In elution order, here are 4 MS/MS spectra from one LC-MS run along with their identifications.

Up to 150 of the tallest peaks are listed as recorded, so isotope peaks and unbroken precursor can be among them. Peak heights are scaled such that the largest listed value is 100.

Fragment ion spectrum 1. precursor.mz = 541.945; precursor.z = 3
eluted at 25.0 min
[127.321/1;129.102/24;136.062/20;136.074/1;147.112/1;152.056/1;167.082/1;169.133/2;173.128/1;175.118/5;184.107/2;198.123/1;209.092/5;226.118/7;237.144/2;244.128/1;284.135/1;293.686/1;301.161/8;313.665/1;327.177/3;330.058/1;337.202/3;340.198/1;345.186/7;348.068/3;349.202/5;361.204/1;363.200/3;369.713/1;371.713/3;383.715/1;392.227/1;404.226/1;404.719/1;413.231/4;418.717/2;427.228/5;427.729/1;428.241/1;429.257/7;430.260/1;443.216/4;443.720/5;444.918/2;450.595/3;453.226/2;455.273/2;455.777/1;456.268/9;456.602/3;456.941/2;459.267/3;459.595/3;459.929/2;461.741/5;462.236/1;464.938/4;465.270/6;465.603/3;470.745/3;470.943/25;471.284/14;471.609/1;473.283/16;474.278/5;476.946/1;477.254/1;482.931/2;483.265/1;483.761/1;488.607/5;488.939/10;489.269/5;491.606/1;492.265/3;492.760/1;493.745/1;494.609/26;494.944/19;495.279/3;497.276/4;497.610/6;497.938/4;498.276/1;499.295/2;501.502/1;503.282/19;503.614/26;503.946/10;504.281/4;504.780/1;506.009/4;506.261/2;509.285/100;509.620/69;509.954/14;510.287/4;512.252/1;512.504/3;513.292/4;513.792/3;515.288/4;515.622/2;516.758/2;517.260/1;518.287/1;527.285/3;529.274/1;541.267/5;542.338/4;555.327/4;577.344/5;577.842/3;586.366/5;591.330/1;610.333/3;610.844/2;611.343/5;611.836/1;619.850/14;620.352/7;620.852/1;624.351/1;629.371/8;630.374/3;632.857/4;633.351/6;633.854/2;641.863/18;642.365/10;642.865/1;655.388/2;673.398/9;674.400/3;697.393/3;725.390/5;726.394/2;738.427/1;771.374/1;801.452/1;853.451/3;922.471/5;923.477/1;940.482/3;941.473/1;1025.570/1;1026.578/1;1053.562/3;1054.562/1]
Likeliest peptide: DKERPVQSLKT[Phospho]SR 95%
PTMs: phosphorylation on T11; Backbone bonds with an ion: 9 of 12; Stretches of unproven order: D1-K2, E3-R4, T11-S12
Assignments:
509.285  parent-H3PO4^3
509.620  parent-H3PO4^3 iso1
641.863  y11-H3PO4^2
473.283  y4-H3PO4
509.954  parent-H3PO4^3 iso2
642.365  y11-H3PO4^2 iso1
673.398  y6-H3PO4
226.118  b2-H2O
345.186  y3-H3PO4
427.228  b7^2
577.344  y10-H3PO4^2
725.390  b6
175.118  y1
922.471  b8-H2O
586.366  y5-H3PO4
461.741  b8-H2O^2
510.287  parent-H3PO4^3 iso3
632.857  b11-H3PO4^2
577.842  y10-H3PO4^2 iso1
853.451  b7
337.202  y6-H3PO4^2
940.482  b8
470.745  b8^2
363.200  b6^2
527.285  b9^2
1053.562  b9
697.393  a6
674.400  y6-H3PO4 iso1
499.295  y9-H3PO4^2
237.144  y4-H3PO4^2
726.394  b6 iso1
418.717  b7-NH3^2
529.274  b4
1025.570  a9
1026.578  a9 iso1
244.128  b2
923.477  b8-H2O iso1
427.729  b7^2 iso1
642.865  y11-H3PO4^2 iso2
801.452  y7-H3PO4
1054.562  b9 iso1
591.330  b10^2
293.686  y5-H3PO4^2
313.665  b5^2
771.374  y6
462.236  b8-NH3^2

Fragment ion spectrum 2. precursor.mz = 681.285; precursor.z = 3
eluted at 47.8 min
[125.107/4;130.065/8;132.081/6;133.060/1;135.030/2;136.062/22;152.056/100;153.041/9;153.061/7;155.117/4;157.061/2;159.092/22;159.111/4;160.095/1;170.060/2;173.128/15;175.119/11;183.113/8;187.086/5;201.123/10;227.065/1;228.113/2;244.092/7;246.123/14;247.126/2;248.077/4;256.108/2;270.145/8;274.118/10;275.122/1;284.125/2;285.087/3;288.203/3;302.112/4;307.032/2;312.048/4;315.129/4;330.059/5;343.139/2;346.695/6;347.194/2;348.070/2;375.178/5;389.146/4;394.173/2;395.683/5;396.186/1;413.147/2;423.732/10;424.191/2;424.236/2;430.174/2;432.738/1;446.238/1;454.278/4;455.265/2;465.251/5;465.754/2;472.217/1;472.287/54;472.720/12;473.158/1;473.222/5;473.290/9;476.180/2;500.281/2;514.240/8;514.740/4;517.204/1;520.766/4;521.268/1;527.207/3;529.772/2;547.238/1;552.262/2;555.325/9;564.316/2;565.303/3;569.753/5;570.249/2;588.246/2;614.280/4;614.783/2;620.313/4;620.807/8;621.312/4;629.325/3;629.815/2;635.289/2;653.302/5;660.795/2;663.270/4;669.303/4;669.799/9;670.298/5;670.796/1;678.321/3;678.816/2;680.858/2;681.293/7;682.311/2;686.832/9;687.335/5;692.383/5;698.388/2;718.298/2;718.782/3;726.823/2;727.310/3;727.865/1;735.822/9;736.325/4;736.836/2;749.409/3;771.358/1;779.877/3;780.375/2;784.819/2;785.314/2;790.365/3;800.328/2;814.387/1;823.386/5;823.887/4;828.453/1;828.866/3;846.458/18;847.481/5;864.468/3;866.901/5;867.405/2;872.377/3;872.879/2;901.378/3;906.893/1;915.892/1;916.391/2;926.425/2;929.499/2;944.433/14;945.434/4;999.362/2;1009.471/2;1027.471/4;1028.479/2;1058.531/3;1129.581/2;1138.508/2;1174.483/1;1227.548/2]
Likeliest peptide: LSSWDQAET[Phospho]PGHT[Phospho]PSLR 95%
PTMs: phosphorylation on T9 and phosphorylation on T13; Backbone bonds with an ion: 9 of 16; Stretches of unproven order: L1-S2, S3-Q6, A7-T9, P14-S15
Assignments:
472.287  y4
159.092  imm(W)
846.458  y8-H3PO4
173.128  a2
246.123  internal SW-CO
944.433  y8
472.720  y8^2
175.119  y1
423.732  y8-H3PO4^2
201.123  b2
274.118  internal SW
735.822  y13-H3PO4^2
555.325  y5-H3PO4
183.113  b2-H2O
514.240  y9-H3PO4^2
270.145  b3-H2O
244.092  internal DQ
346.695  y6-H3PO4^2
692.383  y6-H3PO4
473.222  y8^2 iso1
395.683  y6^2
653.302  y5
945.434  y8 iso1
614.280  y11-H3PO4^2
514.740  y9-H3PO4^2 iso1
736.325  y13-H3PO4^2 iso1
454.278  y4-H2O
663.270  y11^2
302.112  internal WD
389.146  internal SWD
1027.471  y9-H3PO4
315.129  internal DQA
288.203  y2
872.377  y15-H3PO4^2
718.782  y12-NH3^2
749.409  y7-H3PO4
828.866  y14-H3PO4^2
790.365  y6
872.879  y15-H3PO4^2 iso1
718.298  y12-H2O^2
614.783  y11-H3PO4^2 iso1
256.108  internal SW-H2O
455.265  y4-NH3
430.174  internal WDQ
916.391  y16-H3PO4^2 iso1
926.425  y8-H2O
476.180  internal SSWD
1227.548  y11-H3PO4
424.236  y8-H3PO4^2 iso1
635.289  y5-H2O
424.191  y7^2
1028.479  y9-H3PO4 iso1
347.194  y6-H3PO4^2 iso1
247.126  internal SW-CO iso1
915.892  y16-H3PO4^2
517.204  internal SWDQ
275.122  internal SW iso1
160.095  imm(W) iso1
396.186  y6^2 iso1

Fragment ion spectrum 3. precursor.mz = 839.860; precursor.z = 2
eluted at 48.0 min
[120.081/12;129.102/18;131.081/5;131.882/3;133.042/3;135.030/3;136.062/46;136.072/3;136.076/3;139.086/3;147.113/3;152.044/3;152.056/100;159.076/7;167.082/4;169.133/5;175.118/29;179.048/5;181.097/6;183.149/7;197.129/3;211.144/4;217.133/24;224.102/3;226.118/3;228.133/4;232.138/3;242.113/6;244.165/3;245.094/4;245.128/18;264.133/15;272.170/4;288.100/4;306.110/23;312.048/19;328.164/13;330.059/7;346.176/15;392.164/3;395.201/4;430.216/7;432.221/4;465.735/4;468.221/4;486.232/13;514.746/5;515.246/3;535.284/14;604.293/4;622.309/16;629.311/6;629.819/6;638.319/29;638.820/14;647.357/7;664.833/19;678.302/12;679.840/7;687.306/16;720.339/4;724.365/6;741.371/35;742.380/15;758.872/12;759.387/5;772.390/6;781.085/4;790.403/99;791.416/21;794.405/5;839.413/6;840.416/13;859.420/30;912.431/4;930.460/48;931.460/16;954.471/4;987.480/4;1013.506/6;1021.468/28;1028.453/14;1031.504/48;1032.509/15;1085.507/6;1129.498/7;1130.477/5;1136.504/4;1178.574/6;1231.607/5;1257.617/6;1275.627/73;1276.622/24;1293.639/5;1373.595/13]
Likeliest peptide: SAM[Oxidation]PFTAS[Phospho]PASSTTAR 99%
PTMs: oxidation on M3 and phosphorylation on S8; Backbone bonds with an ion: 8 of 15; Stretches of unproven order: S1-A2, P4-F5, A7-S8, P9-A10, S12-A15
Assignments:
790.403  y8
1275.627  y13-H3PO4
930.460  y10-H3PO4
1031.504  y11-H3PO4
859.420  y9-H3PO4
175.118  y1
638.319  y13-H3PO4^2
217.133  internal PF-CO
1276.622  y13-H3PO4 iso1
306.110  b3
245.128  internal PF
931.460  y10-H3PO4 iso1
622.309  y6
687.306  y13^2
346.176  internal PFT
1032.509  y11-H3PO4 iso1
535.284  y5
638.820  y13-H3PO4^2 iso1
1028.453  y10
1373.595  y13
486.232  b5-CH4SO
328.164  internal PFT-H2O
678.302  y13-H2O^2
120.081  imm(F)
430.216  y9-H3PO4^2
1129.498  y11
159.076  b2
1178.574  y12-H3PO4
242.113  b3-CH4SO
772.390  y8-H2O
131.081  a2
245.094  internal M[Oxidation]P
604.293  y6-H2O
288.100  b3-H2O
465.735  y10-H3PO4^2
392.164  internal M[Oxidation]PF

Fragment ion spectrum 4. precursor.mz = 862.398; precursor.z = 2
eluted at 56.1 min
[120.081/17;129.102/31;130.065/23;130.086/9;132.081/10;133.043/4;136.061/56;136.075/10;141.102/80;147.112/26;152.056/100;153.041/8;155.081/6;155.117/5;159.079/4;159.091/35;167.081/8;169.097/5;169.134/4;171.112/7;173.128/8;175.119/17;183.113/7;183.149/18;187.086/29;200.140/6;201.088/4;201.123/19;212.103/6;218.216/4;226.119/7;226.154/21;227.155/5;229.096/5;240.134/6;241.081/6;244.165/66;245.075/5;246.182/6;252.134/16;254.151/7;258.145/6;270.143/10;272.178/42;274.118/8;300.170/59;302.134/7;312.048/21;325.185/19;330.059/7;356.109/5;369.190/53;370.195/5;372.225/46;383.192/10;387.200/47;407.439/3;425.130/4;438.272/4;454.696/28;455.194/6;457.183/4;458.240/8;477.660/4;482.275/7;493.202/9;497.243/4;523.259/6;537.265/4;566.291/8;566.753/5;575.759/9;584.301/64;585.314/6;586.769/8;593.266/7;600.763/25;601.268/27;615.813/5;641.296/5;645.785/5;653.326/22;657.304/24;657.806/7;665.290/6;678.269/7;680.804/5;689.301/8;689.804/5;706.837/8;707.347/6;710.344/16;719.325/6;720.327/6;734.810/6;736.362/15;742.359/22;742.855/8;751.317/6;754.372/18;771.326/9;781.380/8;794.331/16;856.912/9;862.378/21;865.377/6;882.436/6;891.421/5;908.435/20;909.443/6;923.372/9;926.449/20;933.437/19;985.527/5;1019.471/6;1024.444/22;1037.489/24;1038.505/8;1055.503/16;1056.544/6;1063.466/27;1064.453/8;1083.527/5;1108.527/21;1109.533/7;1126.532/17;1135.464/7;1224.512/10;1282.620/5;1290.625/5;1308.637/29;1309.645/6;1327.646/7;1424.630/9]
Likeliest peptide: IWSLAETATS[Phospho]PDGAPK 95%
PTMs: phosphorylation on S10; Backbone bonds with an ion: 9 of 15; Stretches of unproven order: I1-W2, A5-E6, A8-S10, P11-D12, G13-A14
Assignments:
244.165  y2
584.301  y6
300.170  b2
369.190  b3-H2O
387.200  b3
372.225  y4
272.178  a2
159.091  imm(W)
129.102  y1-H2O
147.112  y1
653.326  y7-H3PO4
1024.444  y10
226.154  y2-H2O
926.449  y10-H3PO4
754.372  y8-H3PO4
1126.532  y12-H3PO4
1055.503  y11-H3PO4
1224.512  y12
130.086  y1-NH3
1424.630  y14
923.372  y9
566.291  y6-H2O
458.240  internal WSLA
226.119  internal GAP
302.134  internal AET
482.275  b4-H2O
1135.464  y11-H2O
227.155  y2-H2O iso1
370.195  b3-H2O iso1

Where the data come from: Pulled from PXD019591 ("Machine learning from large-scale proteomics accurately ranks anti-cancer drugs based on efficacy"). organism=Homo sapiens. The sample: material: cancer cell line. Enzymatic digestion was performed using trypsin. Mass spectrometer Q Exactive Plus, fragmentation HCD.